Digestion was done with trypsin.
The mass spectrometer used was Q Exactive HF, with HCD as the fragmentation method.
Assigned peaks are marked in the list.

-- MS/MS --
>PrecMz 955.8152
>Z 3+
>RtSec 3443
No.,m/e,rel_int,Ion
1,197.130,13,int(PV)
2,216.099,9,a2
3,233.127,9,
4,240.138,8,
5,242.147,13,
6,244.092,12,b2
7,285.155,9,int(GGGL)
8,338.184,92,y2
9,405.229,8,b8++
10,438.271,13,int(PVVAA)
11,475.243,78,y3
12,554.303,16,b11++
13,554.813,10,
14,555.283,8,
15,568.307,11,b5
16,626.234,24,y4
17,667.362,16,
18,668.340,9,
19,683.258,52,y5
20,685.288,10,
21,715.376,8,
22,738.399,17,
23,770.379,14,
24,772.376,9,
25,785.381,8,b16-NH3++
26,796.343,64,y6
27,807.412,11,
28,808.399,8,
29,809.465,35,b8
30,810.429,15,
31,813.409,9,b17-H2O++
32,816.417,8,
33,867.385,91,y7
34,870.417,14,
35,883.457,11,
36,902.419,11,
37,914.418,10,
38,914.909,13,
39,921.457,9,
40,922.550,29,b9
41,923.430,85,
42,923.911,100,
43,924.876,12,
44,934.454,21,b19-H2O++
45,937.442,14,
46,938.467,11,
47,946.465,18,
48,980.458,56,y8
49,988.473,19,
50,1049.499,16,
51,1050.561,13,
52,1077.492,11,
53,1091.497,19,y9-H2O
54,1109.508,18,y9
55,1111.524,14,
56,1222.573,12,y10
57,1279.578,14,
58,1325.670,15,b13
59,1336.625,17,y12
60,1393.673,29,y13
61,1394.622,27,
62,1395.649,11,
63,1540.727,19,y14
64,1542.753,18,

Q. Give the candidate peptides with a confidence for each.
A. NEKPVVAAIQGM(ox)AFGGGLELALGC(triox)HYR, 90%